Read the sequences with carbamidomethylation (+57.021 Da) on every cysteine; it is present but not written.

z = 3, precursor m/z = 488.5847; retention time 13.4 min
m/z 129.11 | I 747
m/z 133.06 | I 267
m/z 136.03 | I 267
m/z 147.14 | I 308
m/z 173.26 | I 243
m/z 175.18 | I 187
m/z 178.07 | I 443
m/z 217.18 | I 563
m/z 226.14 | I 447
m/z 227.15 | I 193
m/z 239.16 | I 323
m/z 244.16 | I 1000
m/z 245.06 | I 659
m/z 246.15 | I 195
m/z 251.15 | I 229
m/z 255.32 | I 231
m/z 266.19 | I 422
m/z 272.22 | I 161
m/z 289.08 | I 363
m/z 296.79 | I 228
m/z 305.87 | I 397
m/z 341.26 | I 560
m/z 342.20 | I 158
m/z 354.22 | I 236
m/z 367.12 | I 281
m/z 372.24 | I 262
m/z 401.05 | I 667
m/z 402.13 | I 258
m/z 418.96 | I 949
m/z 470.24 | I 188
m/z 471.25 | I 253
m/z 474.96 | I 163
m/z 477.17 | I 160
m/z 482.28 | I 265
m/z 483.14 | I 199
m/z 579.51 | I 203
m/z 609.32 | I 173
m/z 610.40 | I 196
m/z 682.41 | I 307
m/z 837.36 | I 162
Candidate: CQLHSLDTHKPK (0.99)
Chemical formula: C62H102N20O19S; Precursor mass error: -1.9 ppm; Explained intensity: 37%; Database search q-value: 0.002; Observed mass: 1462.732 Da; Order not shown by the fragments: C1-Q2, L3-D7
Matched peaks:
- y2, 244.16
- y1-H2O, 129.11
- y2-H2O, 226.14
- y5++, 305.87
- b2, 289.08
- y1, 147.14
- a1, 133.06
- y3, 372.24
- y3-H2O or y6-H2O++, 354.22
- y4++, 255.32
- y10-H2O++, 579.51
- y5, 610.40
- b5-NH3, 609.32
- b7-NH3, 837.36

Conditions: Organism: Homo sapiens. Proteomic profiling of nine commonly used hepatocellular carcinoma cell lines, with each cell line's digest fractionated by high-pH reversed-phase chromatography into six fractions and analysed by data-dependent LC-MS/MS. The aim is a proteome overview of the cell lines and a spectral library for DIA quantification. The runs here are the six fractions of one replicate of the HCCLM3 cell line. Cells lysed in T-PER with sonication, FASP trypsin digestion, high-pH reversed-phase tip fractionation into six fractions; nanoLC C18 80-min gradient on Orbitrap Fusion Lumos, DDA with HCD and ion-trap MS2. Sample details: run type: fraction series; strain: HCCLM3; material: cultured cells; health: hepatocellular carcinoma; medium: DMEM with 10% fetal bovine serum; extract: whole-cell lysate tryptic peptides, high-pH reversed-phase fractionated; fraction: 3. Protein cleavage by trypsin. Fragmentation | HCD. MS2 resolution: low (0.5 m/z tolerance).